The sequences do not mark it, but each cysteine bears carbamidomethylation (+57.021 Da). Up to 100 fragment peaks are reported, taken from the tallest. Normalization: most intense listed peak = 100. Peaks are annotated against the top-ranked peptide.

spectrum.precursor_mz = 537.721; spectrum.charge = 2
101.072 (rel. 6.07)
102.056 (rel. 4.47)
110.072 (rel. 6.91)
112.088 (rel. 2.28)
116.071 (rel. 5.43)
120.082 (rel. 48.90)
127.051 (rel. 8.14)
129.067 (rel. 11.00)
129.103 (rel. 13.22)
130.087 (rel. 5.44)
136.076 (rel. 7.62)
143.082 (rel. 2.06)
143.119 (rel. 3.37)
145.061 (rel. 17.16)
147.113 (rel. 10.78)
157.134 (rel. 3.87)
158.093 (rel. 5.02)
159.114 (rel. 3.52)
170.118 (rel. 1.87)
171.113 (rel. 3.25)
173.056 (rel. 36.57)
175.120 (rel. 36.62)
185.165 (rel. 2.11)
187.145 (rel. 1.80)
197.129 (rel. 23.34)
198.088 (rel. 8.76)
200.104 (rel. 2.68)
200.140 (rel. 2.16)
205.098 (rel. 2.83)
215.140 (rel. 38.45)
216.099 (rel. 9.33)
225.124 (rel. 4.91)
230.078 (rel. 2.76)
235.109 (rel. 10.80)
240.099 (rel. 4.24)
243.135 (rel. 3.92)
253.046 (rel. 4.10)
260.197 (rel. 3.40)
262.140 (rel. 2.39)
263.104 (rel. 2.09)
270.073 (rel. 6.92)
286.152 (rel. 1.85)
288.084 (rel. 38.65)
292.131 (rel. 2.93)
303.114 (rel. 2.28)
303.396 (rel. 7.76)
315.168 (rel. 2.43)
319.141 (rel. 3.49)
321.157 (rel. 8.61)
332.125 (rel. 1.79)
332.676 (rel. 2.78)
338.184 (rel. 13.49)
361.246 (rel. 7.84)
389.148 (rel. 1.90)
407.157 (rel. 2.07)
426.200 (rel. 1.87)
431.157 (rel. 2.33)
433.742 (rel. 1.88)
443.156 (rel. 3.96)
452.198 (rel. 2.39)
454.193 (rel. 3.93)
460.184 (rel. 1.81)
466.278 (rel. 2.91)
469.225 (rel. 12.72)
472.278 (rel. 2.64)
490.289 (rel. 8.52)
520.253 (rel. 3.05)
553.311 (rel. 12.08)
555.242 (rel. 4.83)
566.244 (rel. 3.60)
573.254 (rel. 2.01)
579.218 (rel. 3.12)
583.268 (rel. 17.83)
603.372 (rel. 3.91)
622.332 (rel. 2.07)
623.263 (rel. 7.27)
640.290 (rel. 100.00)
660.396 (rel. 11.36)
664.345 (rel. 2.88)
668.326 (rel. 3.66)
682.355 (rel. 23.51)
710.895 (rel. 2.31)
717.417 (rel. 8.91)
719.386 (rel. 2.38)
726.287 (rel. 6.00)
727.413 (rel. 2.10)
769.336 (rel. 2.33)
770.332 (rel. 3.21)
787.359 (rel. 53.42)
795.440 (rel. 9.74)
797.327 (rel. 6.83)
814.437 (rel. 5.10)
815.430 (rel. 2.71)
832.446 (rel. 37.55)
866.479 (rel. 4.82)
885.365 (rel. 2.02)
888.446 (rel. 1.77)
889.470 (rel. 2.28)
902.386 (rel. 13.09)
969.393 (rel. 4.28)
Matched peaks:
175.120: y1
338.184: y2
469.225: y3
583.268: y4
640.290: y5
787.359: y6
902.386: y7
173.056: b2
288.084: b3
158.093: y1-NH3
321.157: y2-NH3
452.198: y3-NH3
566.244: y4-NH3
623.263: y5-NH3
770.332: y6-NH3
885.365: y7-NH3
270.073: b3-H2O
145.061: a2
205.098: int. FG
235.109: int. DF-CO
263.104: int. DF
303.114: int. GNM
319.141: int. FGN
112.088: imm R-NH3
120.082: imm F
136.076: imm Y
Call: DGDFGNMYR
Certainty: high
Modifications: none
Elemental formula: C45H63N13O16S
Backbone bonds with an ion: 7 of 8
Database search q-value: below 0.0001
Protein: Serpin, putative (Spn43Ab, Q9U5W8)
Location: 315-323
Observed mass: 1073.427 Da
Order not shown by the fragments: D1-G2
Likely also present: EIDGGLETIK, 2+, precursor 537.79. Ions: y1 147.113, b2 243.135, y2 260.197, y3 361.246, y4 490.289, y5 603.372, y6 660.396, y7 717.417, y8 832.446

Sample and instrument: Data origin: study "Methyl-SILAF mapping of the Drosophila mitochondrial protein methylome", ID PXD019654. This one is from Drosophila melanogaster. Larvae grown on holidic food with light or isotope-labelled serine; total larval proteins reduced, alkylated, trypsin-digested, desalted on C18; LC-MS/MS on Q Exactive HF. The proteins were cleaved with trypsin. Fragmentation: HCD.